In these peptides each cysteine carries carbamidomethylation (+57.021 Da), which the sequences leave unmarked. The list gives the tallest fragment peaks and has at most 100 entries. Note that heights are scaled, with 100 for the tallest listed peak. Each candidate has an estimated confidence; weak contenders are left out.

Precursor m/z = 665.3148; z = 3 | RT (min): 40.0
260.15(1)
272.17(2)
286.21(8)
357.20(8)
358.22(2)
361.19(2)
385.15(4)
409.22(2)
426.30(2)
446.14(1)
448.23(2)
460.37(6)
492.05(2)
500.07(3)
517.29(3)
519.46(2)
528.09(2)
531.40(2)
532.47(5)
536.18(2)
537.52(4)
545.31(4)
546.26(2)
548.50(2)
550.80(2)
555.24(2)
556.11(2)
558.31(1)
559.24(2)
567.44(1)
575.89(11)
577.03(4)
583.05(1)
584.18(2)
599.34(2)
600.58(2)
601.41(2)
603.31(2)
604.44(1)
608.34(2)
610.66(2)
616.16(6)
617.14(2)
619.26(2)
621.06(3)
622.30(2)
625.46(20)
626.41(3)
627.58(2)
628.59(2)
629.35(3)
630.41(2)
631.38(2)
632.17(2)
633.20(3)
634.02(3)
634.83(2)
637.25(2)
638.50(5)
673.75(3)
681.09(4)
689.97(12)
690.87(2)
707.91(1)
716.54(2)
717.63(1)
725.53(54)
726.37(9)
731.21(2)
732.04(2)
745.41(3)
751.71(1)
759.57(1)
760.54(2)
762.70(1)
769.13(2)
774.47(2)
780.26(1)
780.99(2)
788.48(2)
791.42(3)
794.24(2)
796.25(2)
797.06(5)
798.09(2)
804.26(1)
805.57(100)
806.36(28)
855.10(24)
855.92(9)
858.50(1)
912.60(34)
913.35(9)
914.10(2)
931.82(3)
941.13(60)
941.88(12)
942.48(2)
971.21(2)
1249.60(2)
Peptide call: IGDVCAEVSCEKGEVSVR (confidence 0.99)
Modifications: only the fixed ones; Chemical formula: C80H136N24O31S2; Calculated monoisotopic mass: 1992.9245 Da; Precursor mass error: -1.0 ppm; Intensity explained: 61%; Stretches of unproven order: C10-E11, K12-E14, V15-R18
Peak labels: [(460.37, "y4"), (774.47, "y7"), (532.47, "y9 2+"), (575.89, "y10 2+"), (625.46, "y11 2+"), (689.97, "y12 2+"), (725.53, "y13 2+"), (805.57, "y14 2+"), (855.10, "y15 2+"), (912.60, "y16 2+"), (941.13, "y17 2+"), (286.21, "b3"), (385.15, "b4"), (545.31, "b5"), (745.41, "b7"), (629.35, "y6-NH3"), (357.20, "a4"), (517.29, "a5")]

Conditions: Sample source (organism): Trypanosoma cruzi Dm28c. Sample details: strain: Dm28c; genotype: wild type. Proteolytic enzyme: trypsin. Spectra were acquired on LTQ Orbitrap XL ETD. The fragment scans are low resolution (about ±0.5 m/z).